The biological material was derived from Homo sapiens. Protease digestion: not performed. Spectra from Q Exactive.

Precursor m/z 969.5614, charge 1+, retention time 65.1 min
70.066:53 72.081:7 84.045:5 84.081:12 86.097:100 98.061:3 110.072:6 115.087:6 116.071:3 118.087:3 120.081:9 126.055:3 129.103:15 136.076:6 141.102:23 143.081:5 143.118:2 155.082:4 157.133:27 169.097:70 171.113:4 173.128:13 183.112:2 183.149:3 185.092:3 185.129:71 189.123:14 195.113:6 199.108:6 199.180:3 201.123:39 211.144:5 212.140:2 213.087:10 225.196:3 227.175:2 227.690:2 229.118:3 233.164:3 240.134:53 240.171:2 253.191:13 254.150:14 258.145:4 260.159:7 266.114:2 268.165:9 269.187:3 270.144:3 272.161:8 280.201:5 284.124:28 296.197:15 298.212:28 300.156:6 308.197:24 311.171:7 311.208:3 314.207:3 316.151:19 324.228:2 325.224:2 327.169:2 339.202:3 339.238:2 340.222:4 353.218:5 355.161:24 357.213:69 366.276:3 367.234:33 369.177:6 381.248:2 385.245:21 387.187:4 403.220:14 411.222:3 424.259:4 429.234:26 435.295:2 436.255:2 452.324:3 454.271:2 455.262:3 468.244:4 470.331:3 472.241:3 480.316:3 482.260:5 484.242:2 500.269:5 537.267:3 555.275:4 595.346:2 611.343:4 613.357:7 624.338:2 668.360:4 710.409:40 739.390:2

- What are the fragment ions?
    70.07 imm(P)
  72.08 imm(V)
  86.10 imm(L/I)
  118.09 y1
  157.13 a2
  171.11 y2-18
  185.13 b2
  189.12 y2
  240.13 PAA internal
  260.16 y3
  284.12 DPA internal
  296.20 LLS-18 internal
  298.21 b3
  314.21 LLS internal
  316.15 SLD internal
  339.20 y4-18
  355.16 DPAA internal
  357.21 y4
  385.25 b4
  429.23 LSLD internal
  472.24 y5
  480.32 b5-18
  595.35 b6-18
  613.36 b6
  710.41 b7

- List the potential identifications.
  ALLSLDPAAV
Match probability: 0.99

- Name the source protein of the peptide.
  DNA-dependent protein kinase catalytic subunit (PRKDC, P78527), residues 2867 to 2876.

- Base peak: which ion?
  m/z 86.097 is identified as imm(L/I), representing the immonium ion of leucine or isoleucine.

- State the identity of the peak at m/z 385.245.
  m/z 385.245 is labelled b4, which refers to the first 4 residues (ALLS), charge 1+.